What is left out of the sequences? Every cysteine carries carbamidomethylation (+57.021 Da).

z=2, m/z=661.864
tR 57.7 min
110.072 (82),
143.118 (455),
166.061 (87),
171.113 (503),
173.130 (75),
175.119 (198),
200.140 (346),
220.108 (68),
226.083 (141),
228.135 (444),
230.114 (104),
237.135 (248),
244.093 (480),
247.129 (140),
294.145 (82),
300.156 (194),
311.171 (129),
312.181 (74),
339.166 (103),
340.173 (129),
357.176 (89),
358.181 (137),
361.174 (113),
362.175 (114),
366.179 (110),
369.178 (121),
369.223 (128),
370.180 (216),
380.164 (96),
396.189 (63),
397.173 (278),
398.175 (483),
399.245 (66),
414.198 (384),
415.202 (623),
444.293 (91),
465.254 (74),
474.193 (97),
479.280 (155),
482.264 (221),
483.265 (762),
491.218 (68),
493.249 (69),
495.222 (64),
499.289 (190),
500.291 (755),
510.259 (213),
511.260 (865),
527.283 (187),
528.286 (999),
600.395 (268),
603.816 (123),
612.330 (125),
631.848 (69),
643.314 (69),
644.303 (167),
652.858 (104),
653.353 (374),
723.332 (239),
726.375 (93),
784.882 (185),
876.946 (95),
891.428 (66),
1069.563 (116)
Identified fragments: 653.353 [precursor-NH3++], 600.395 [y5], 237.135 [b2], 723.332 [b6], 175.119 [y1], 479.280 [y8++], 612.330 [y10++], 603.816 [y10-NH3++], 1069.563 [y9-NH3], 366.179 [b3], 652.858 [precursor-H2O++], 444.293 [y4], 110.072 [immonium H], 495.222 [b4]
Best candidate: VHEEIDRVIGR
Certainty: tentative
Competing matches: VHEELDRVIGR [tentative]
The sequence fits with Ile and with Leu.
Precursor neutral mass: 1321.713 Da

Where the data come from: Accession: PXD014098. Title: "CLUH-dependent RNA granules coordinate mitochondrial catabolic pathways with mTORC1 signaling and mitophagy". The analysed material came from Mus musculus. Sample conditions: material: primary hepatocytes; genotype: liver-specific Cluh knockout. Digestion protease: trypsin. The measurements used Q Exactive as the mass spectrometer and HCD for fragmentation.